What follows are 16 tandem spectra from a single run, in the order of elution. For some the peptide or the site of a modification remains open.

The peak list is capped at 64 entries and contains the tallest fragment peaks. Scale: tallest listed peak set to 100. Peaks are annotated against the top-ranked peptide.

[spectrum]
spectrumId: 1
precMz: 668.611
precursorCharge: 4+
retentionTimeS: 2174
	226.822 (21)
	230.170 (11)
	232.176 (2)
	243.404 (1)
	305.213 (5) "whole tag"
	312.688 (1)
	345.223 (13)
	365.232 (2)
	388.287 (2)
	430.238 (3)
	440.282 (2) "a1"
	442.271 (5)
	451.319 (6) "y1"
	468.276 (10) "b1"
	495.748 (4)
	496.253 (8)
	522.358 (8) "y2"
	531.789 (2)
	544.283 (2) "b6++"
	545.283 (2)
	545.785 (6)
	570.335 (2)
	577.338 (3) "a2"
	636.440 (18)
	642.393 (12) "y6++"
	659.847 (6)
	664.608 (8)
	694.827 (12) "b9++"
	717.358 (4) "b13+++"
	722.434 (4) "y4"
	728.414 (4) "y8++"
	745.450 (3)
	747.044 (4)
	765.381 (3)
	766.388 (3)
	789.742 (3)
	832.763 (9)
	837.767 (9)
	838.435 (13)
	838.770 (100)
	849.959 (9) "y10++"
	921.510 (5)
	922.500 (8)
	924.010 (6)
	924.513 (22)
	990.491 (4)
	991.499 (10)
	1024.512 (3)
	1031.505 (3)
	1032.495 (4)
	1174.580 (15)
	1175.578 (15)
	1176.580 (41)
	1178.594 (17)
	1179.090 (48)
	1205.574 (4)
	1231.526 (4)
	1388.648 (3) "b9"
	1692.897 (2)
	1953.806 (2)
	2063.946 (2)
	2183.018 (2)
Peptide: (+304.21)-YHPDRNQ(+0.98)GDK(+304.21)EAEAK(+304.21)
P(correct): 80%
Other contenders: (+304.21)-YHPDRN(+0.98)QGDK(+304.21)EAEAK(+304.21) (prob. 10%)
The site of the modification is ambiguous.
Precursor neutral mass: 2670.415 Da

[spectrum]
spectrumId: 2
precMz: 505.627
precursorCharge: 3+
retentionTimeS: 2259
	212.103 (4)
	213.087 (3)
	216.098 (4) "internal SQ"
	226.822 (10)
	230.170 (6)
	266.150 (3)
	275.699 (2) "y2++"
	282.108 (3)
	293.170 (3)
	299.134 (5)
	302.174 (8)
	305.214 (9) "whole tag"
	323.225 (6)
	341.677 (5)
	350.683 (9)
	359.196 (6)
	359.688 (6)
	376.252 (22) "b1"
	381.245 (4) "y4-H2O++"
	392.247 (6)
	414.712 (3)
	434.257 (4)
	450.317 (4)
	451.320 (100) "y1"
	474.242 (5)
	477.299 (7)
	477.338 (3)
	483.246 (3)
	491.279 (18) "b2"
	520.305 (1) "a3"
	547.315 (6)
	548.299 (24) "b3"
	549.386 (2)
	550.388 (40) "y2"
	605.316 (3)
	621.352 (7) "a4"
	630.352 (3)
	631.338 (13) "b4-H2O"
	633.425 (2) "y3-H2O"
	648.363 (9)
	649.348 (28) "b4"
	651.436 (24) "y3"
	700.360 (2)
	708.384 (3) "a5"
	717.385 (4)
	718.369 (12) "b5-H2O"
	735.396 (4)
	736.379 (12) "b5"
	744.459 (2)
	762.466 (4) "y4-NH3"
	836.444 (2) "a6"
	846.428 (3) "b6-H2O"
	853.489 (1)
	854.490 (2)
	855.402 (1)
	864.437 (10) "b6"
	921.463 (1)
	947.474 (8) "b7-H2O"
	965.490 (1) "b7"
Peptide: (+304.21)-AN(+0.98)GTSQTVK(+304.21)
P(correct): 99%
Other contenders: none
Chemical formula: C52[13C]14H113N13[15N]4O22
Monoisotopic mass: 1513.8597 Da
Precursor neutral mass: 1513.859 Da

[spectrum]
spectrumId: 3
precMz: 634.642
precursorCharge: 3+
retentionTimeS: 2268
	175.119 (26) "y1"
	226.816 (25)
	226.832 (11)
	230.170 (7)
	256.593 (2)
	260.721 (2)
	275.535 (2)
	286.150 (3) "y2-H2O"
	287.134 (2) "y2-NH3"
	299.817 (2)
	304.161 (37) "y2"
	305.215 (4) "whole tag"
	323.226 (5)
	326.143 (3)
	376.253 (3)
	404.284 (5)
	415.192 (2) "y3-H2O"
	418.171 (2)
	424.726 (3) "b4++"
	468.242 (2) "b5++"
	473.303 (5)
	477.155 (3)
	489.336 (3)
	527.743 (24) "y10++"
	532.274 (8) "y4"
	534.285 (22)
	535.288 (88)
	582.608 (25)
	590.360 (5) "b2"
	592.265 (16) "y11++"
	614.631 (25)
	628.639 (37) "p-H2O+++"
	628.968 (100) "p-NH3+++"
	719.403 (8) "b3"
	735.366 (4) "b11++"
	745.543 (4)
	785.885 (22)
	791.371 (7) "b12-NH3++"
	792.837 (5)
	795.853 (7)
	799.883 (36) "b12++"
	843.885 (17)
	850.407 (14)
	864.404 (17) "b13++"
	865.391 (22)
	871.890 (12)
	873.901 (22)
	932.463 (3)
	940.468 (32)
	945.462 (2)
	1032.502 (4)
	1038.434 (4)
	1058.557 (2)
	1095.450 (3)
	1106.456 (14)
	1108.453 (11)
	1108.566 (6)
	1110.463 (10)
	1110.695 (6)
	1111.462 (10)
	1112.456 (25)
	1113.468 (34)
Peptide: (+304.21)-REEESAAAAEVEER and a sodium ion in place of a proton (+21.982 Da), position not fixed by the fragments
P(correct): 90%
Other contenders: none
Precursor neutral mass: 1900.904 Da

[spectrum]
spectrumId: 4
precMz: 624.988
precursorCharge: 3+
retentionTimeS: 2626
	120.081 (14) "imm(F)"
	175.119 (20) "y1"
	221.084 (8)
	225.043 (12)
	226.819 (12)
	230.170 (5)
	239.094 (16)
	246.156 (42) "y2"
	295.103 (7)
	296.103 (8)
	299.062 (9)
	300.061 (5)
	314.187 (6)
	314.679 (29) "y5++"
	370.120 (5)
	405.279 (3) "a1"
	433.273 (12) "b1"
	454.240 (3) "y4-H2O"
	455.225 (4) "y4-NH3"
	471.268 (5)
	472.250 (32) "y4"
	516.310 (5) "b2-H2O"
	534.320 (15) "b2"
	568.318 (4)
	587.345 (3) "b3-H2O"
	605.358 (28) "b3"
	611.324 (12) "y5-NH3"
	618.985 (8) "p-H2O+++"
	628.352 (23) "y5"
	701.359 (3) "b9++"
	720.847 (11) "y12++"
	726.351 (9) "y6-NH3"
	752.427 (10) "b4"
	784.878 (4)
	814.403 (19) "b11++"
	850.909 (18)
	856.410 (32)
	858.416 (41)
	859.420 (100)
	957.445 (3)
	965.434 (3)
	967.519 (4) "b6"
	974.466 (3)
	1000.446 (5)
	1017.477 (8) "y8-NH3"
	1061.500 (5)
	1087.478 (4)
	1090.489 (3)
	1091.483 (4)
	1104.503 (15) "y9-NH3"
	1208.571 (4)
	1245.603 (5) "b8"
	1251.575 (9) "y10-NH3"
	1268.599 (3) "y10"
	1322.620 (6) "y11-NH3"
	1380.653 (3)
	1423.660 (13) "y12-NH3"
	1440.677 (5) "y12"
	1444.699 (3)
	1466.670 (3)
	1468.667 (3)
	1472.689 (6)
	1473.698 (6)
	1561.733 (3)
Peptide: (+304.21)-QTAFSQYDRPQ(+0.98)AR
P(correct): 98%
Other contenders: none
Chemical formula: C75[13C]7H126N22[15N]2O26
Monoisotopic mass: 1871.9451 Da
Precursor neutral mass: 1871.942 Da

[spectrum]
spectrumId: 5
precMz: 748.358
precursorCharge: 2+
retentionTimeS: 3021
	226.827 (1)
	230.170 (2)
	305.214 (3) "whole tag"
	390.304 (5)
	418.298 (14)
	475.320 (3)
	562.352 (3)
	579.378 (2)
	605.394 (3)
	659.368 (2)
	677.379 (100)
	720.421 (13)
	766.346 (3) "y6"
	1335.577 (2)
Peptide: (+304.21)-YFN(+0.98)GQQYDR
P(correct): 55%
Other contenders: another sequence or form (prob. 45%)
Precursor neutral mass: 1494.701 Da

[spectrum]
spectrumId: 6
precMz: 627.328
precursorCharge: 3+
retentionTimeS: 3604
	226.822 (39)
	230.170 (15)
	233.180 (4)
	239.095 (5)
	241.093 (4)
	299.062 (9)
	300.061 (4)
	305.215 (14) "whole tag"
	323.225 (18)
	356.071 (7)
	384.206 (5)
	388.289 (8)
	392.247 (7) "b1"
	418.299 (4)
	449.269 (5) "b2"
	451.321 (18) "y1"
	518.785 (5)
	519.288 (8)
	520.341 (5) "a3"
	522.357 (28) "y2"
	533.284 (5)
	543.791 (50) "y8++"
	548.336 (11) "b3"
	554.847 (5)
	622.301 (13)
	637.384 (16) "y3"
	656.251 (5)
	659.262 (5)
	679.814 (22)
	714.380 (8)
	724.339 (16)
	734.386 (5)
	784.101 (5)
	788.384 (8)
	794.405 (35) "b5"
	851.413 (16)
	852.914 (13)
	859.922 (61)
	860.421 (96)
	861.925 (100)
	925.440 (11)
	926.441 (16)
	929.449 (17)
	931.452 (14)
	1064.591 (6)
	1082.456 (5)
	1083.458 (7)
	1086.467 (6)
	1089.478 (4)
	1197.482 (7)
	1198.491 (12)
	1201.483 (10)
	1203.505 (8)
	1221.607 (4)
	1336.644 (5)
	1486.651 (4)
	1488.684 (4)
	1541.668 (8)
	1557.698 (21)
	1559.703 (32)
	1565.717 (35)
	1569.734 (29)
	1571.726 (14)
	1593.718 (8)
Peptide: (+304.21)-SGVMDGAALDDAK(+304.21) plus a sodium ion in place of a proton (+21.982 Da), site not determined
P(correct): 90%
Other contenders: none
Precursor neutral mass: 1878.962 Da

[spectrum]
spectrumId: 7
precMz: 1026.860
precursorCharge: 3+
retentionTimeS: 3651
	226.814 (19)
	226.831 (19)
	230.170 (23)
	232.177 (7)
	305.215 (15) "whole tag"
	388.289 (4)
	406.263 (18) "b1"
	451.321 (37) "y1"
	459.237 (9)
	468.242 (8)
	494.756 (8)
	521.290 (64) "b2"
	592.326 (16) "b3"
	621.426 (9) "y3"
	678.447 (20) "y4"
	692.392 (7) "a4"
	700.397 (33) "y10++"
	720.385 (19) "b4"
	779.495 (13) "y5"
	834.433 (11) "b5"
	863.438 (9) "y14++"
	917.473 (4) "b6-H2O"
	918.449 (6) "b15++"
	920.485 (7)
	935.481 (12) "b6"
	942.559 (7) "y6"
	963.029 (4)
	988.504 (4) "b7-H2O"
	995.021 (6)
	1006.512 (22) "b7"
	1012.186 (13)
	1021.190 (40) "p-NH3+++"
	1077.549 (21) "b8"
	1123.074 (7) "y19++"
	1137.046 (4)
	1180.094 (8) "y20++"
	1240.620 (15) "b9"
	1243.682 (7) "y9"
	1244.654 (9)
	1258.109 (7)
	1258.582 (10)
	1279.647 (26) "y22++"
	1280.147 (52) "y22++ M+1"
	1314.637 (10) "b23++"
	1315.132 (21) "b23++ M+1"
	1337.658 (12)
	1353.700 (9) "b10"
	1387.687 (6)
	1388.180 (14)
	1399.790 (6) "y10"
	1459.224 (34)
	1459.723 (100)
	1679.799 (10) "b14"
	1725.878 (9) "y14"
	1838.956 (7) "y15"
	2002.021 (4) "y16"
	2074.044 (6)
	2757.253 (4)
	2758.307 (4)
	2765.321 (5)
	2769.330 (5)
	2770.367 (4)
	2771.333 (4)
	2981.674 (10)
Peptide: (+304.21)-TDAQNTAAYIGN(-17.03)GDRAETYTGGLK(+304.21)
P(correct): 70%
Other contenders: another sequence or form (prob. 30%)
Precursor neutral mass: 3077.558 Da

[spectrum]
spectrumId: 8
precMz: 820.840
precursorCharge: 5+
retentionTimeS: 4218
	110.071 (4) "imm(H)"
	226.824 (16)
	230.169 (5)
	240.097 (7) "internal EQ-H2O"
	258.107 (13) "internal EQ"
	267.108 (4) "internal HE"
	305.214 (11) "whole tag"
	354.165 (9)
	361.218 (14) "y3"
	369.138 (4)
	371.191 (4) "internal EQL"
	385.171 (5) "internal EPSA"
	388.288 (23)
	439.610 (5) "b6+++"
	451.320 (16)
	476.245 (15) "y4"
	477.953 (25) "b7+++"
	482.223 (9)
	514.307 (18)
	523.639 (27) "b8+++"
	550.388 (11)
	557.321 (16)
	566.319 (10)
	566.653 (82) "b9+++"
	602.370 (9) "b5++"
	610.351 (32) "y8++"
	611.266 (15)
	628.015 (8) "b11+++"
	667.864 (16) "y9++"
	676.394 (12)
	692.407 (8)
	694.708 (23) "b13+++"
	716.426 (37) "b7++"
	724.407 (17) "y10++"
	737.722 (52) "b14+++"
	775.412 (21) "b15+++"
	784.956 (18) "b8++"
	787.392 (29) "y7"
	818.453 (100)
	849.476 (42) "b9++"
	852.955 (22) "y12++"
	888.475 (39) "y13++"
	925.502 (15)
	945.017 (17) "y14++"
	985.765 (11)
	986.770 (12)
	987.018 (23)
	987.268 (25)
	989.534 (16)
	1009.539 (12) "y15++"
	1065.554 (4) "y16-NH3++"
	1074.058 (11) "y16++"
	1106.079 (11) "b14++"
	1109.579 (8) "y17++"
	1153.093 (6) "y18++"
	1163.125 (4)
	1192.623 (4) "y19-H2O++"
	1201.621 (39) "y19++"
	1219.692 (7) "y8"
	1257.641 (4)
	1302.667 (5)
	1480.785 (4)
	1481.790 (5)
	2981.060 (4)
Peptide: (+304.21)-ELSHK(+304.21)LDHEPSAEEIAEQLDK(+304.21)PVDDVSR with an M+1 precursor
P(correct): 99%
Other contenders: none
Chemical formula: C159[13C]21H291N41[15N]6O60
Monoisotopic mass: 4098.1691 Da
Precursor neutral mass: 4099.164 Da (M+1 peak)

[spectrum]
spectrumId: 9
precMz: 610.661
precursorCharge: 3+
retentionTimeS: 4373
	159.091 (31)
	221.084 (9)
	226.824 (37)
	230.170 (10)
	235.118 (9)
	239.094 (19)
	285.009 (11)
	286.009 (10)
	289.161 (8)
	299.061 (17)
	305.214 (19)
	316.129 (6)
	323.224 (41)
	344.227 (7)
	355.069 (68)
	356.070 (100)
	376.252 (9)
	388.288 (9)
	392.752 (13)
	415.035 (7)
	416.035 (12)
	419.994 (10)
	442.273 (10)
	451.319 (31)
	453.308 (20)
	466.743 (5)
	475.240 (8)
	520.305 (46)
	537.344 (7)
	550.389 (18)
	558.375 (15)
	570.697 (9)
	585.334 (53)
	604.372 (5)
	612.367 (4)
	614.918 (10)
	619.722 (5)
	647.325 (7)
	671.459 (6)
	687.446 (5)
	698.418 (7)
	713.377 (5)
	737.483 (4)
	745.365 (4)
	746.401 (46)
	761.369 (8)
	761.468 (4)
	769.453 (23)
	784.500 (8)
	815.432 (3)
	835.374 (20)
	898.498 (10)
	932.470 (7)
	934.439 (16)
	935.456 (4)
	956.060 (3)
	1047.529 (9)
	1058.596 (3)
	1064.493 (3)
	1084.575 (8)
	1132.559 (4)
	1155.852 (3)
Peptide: no reliable match
Precursor neutral mass: 1828.961 Da

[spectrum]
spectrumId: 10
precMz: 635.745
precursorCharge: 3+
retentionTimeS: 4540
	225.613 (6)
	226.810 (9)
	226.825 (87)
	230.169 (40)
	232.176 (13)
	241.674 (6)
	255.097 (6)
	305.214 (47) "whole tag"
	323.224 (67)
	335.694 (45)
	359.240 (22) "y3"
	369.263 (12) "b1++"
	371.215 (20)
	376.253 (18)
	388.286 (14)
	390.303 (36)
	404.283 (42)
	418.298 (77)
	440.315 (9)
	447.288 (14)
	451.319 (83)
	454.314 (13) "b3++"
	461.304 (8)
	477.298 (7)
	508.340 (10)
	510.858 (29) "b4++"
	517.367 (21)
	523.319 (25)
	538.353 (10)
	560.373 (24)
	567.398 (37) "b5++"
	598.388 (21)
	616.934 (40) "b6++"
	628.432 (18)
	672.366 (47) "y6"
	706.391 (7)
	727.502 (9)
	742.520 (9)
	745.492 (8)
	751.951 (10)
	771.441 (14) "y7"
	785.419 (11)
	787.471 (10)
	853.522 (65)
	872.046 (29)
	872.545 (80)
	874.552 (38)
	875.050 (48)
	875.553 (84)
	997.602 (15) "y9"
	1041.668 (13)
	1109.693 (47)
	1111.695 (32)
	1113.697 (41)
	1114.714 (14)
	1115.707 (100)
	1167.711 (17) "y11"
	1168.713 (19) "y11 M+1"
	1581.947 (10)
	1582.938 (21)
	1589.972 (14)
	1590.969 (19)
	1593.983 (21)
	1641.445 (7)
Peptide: (+304.21)-K(+304.21)GILLVPSEALR with an M+1 precursor
P(correct): 80%
Other contenders: another sequence or form (prob. 20%)
Precursor neutral mass: 1904.213 Da (M+1 peak)

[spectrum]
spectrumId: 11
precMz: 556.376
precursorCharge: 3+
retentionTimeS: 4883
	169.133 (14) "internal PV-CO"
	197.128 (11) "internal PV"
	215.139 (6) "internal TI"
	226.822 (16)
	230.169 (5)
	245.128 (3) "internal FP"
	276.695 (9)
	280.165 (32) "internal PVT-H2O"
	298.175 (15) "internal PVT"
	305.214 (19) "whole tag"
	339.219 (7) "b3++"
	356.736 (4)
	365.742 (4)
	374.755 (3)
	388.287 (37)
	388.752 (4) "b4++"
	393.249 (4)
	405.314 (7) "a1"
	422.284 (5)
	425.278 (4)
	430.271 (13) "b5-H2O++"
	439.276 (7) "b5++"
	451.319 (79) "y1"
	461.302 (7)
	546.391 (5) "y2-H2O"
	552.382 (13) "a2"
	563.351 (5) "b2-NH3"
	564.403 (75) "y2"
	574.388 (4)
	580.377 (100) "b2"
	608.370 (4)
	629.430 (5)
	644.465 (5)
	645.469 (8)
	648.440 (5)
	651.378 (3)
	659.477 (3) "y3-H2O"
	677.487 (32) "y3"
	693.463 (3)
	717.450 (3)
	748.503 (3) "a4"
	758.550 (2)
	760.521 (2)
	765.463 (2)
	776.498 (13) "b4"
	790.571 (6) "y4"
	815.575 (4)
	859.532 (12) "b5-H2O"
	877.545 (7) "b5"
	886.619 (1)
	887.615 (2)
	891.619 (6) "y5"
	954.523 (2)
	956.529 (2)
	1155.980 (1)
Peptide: K(+304.21)FPVTILLK(+304.21)
P(correct): 70%
Other contenders: (+304.21)-KFPVTILLK(+304.21) (prob. 25%)
The site of the modification is ambiguous.
Precursor neutral mass: 1666.106 Da

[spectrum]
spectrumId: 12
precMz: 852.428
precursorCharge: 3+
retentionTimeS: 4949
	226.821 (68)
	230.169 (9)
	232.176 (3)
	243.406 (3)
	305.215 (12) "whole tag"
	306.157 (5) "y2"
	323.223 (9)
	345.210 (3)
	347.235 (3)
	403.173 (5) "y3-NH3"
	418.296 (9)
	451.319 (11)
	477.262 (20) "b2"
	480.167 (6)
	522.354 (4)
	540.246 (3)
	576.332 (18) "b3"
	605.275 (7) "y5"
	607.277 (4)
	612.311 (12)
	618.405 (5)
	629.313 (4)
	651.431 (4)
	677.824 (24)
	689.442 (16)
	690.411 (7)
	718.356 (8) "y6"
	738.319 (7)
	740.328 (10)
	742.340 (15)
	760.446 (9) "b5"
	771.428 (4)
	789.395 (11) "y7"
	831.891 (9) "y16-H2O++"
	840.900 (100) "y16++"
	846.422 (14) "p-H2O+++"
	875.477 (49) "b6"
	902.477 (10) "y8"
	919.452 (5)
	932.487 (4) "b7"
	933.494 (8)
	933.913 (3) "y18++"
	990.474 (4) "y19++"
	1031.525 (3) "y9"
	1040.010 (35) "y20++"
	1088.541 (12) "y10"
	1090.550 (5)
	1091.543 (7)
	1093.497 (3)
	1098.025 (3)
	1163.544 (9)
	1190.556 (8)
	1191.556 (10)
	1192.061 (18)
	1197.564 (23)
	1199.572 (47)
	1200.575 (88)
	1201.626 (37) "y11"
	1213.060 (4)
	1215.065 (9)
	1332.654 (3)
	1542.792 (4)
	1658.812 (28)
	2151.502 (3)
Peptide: (+304.21)-GDVLADGPSTDLGELALGQNMR and a sodium ion in place of a proton (+21.982 Da), position not fixed by the fragments
P(correct): 90%
Other contenders: none
Precursor neutral mass: 2554.262 Da

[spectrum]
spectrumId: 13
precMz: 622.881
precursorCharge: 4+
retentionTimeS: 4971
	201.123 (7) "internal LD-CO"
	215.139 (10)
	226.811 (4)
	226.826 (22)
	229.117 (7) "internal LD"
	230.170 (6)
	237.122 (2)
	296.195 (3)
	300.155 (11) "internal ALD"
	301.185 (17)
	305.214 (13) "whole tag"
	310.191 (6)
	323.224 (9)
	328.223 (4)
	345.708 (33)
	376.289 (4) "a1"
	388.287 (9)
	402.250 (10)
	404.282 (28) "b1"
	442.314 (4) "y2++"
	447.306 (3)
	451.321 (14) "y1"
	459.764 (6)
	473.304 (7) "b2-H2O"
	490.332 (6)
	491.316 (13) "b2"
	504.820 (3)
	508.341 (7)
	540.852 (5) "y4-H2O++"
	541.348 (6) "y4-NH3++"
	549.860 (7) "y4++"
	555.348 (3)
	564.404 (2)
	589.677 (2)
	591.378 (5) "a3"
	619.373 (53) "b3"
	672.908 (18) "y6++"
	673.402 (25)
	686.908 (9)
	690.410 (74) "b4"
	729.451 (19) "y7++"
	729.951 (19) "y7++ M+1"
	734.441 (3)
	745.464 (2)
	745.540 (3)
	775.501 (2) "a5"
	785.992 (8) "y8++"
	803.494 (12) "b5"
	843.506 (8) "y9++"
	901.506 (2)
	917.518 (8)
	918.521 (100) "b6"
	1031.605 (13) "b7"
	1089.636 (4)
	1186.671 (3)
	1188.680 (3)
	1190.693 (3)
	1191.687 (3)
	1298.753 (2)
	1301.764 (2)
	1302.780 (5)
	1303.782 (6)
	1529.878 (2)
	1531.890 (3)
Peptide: (+304.21)-VSQALDILT(-18.01)YTNK(+304.21)K(+304.21)
P(correct): 45%
Other contenders: (+304.21)-VSQALDILTYT(-18.01)NK(+304.21)K(+304.21) (prob. 35%); another sequence or form (prob. 20%)
The site of the modification is ambiguous.
Precursor neutral mass: 2487.495 Da

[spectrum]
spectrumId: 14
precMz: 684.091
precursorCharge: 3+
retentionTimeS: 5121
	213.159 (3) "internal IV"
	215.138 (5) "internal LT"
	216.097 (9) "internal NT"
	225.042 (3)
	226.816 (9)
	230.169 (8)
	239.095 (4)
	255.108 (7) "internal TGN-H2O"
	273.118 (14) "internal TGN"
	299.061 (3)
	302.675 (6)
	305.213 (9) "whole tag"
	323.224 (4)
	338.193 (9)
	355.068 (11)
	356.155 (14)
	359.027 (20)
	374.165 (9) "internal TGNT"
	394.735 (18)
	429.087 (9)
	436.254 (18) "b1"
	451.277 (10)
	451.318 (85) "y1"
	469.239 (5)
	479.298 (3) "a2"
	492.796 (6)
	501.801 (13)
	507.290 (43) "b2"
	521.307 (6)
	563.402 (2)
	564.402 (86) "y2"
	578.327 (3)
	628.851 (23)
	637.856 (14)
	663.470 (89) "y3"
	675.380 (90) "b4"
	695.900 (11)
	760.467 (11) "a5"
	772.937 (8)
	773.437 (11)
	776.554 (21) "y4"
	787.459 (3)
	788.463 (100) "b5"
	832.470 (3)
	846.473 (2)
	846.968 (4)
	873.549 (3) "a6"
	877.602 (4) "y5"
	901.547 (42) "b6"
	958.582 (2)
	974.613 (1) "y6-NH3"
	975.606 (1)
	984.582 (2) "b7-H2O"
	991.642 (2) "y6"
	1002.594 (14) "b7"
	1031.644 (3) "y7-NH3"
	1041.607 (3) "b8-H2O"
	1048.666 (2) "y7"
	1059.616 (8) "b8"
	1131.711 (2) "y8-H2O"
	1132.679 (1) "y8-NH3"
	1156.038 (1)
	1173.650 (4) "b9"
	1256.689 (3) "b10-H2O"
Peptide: (+304.21)-MAPALLTGNTIVIK(+304.21)
P(correct): 99%
Other contenders: none
Chemical formula: C81[13C]14H166N18[15N]4O24S
Monoisotopic mass: 2049.2517 Da
Precursor neutral mass: 2049.251 Da

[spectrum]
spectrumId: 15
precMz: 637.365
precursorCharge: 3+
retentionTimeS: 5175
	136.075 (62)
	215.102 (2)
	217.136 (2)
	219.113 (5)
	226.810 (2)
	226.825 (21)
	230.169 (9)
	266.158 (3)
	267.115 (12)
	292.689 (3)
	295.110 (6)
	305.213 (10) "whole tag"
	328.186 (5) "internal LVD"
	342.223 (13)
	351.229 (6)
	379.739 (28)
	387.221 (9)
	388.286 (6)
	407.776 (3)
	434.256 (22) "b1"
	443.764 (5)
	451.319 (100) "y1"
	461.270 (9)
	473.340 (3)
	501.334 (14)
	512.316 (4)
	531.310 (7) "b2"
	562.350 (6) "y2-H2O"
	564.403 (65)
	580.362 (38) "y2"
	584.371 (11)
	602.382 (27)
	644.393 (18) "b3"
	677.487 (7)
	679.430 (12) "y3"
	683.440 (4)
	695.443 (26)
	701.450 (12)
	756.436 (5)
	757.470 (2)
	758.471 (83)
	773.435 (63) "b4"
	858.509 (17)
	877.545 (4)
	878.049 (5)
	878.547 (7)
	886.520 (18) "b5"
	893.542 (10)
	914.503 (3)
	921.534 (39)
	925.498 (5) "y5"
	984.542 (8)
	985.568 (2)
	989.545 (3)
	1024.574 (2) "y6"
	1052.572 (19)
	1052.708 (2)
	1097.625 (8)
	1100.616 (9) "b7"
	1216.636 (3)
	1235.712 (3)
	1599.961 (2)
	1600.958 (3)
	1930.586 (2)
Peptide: (+304.21)-Q(+0.98)PLELVDMVEK(+304.21)
P(correct): 99%
Other contenders: none
Chemical formula: C73[13C]14H146N14[15N]4O26S
Monoisotopic mass: 1909.0727 Da
Precursor neutral mass: 1909.073 Da
Further peaks fit a co-eluting peptide: (+304.21)-PVTVGYMYMLK(+304.21)/3 at m/z 637.36, with b2 501.334 | y2 564.403 | b3 602.382 | y3 695.443 | b4 701.450 | b5 758.471 | y4 858.509 | b6 921.534 | y5 989.545 | b7 1052.572

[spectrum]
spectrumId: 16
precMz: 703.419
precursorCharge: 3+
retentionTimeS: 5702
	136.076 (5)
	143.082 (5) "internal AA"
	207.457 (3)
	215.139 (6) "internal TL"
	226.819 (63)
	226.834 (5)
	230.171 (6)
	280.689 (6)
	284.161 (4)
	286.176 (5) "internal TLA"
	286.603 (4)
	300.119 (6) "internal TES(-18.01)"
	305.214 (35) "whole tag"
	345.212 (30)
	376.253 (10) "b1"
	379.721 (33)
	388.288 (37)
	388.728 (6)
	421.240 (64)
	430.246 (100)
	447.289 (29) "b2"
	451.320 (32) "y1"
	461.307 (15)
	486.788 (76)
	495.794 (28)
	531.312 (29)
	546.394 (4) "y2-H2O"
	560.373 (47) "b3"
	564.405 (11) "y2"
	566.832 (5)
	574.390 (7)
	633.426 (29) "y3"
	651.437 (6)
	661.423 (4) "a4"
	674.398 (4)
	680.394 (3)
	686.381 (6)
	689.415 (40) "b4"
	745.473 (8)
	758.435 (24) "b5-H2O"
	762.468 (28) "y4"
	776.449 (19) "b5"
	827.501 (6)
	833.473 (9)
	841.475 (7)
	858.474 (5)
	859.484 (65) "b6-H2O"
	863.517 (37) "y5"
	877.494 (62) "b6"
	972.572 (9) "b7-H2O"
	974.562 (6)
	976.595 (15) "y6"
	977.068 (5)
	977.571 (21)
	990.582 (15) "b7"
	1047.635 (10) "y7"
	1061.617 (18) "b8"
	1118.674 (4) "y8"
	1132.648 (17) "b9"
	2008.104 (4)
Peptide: (+304.21)-AALESTLAAITES(-18.01)LK(+304.21)
P(correct): 40%
Other contenders: (+304.21)-AALESTLAAITE(-18.01)SLK(+304.21) (prob. 35%); (+304.21)-AALESTLAAIT(-18.01)ESLK(+304.21) (prob. 15%)
The site of the modification is ambiguous.
Precursor neutral mass: 2107.235 Da

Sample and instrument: The proteins had been digested by trypsin. Instrument: Orbitrap Fusion Lumos.